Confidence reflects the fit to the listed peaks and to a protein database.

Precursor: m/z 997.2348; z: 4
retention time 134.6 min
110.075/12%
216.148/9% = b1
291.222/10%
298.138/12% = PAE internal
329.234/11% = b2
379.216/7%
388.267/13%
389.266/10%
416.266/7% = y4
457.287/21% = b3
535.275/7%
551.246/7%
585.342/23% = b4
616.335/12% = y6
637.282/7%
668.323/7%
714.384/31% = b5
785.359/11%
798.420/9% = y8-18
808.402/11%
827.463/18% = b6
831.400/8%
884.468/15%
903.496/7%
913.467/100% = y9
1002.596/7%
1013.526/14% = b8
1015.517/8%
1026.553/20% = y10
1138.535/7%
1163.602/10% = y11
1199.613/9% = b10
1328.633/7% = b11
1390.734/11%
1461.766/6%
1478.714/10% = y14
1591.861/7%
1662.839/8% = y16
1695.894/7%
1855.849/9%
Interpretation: (itraq4)-AIQQELGEGEEGNGEMEALGHAIDEAHLPAEAEAVAR (confidence 0.90)
Chemical formula: C164[13C]3H265N48[15N]O62S
Precursor error: +5.5 ppm
Matched intensity: 63%
Bonds covered: 16 of 36
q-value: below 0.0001
Taxon: Acidithiobacillus ferrooxidans
Observed mass: 3984.910 Da
Order taken from the database: G7-E8, G9-E10, G12-H21, A22-I23, D24-A26, P29-E31, A32-E33, A34-R37

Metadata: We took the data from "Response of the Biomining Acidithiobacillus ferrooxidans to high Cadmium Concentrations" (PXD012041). The sample material stems from Acidithiobacillus ferrooxidans ATCC 53993. Cells washed, sonicated; proteins precipitated, reduced (TCEP), alkylated (MMTS), trypsin-digested, iTRAQ 4-plex labelled (114 control, 115 adapted 100 mM CdSO4, 116 75 mM CdSO4 shock), pooled; nanoLC C18 250 min gradient, TripleTOF 5600 IDA. Experimental condition: strain: ATCC 53993; material: cells; itraq mix: control (114), adapted to 100 mM CdSO4 (115), 60 min shock in 75 mM CdSO4 (116). Digest: trypsin. These spectra were measured on TripleTOF 5600.